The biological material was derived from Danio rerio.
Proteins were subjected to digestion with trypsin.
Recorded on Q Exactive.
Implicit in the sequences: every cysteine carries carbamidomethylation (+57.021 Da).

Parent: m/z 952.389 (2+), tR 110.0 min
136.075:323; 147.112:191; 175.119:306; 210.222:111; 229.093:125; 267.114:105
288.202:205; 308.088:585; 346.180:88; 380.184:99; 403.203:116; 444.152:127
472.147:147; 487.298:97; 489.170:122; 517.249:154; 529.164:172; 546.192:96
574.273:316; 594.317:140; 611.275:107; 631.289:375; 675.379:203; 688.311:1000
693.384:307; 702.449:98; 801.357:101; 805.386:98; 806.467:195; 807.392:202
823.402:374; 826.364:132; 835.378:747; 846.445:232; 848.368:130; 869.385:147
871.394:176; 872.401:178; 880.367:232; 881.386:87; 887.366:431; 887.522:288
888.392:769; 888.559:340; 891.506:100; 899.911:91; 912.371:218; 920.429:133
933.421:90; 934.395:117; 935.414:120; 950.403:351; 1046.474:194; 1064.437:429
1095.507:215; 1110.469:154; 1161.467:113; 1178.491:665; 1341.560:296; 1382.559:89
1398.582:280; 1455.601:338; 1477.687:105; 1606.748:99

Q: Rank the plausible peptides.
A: YGNNGGYNNDFGGGGGGGNR [firm, 99%]

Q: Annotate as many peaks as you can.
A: 175.119 = y1; 346.180 = y3; 403.203 = y4; 517.249 = y6; 574.273 = y7; 631.289 = y8; 688.311 = y9; 835.378 = y10; 950.403 = y11; 1064.437 = y12; 1178.491 = y13; 1341.560 = y14; 1398.582 = y15; 1455.601 = y16; 1161.467 = y13-NH3; 489.170 = b5-NH3; 546.192 = b6-NH3; 229.093 = internal NN; 136.075 = imm(Y)